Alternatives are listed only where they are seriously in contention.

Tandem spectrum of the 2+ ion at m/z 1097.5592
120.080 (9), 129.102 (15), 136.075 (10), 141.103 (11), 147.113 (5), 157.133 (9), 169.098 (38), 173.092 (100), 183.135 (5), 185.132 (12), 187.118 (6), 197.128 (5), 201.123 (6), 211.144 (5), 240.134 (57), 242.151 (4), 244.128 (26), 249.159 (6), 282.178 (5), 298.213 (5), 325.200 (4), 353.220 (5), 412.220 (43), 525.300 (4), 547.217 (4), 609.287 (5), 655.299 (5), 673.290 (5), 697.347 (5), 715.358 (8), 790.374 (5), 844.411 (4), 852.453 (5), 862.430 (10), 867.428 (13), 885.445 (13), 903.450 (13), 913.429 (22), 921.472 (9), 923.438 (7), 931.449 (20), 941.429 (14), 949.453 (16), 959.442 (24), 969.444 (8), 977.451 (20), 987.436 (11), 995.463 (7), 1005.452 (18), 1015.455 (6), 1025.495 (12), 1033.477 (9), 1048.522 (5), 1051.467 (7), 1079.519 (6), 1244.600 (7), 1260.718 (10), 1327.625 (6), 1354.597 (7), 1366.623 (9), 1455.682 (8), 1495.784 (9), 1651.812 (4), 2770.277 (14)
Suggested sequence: AIISGSADFYSNTGALTLPAAPG
Assignment confidence: 0.99
Calculated monoisotopic mass: 2193.0954 Da; Error: +3.9 ppm; Cleavages seen: 11 of 22; Residues the ladder does not order: A1-I2, S4-D8, S11-T13, G14-A15, L16-T17, P19-A20, P22-G23
What each peak is: 173.092 [y2+], 244.128 [y3+], 412.220 [y5+], 525.300 [y6+], 185.132 [b2+], 298.213 [b3+], 715.358 [b8+], 862.430 [b9+], 1025.495 [b10+], 1327.625 [b13+], 1455.682 [b15+], 697.347 [b8-H2O+], 844.411 [b9-H2O+], 1366.623 [b14-H2O+], 1651.812 [b17-H2O+], 157.133 [a2+], 240.134 [PAA internal], 242.151 [GAL internal], 353.220 [LPAA internal], 120.080 [imm. F], 136.075 [imm. Y]

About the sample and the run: The peptides result from digestion with trypsin.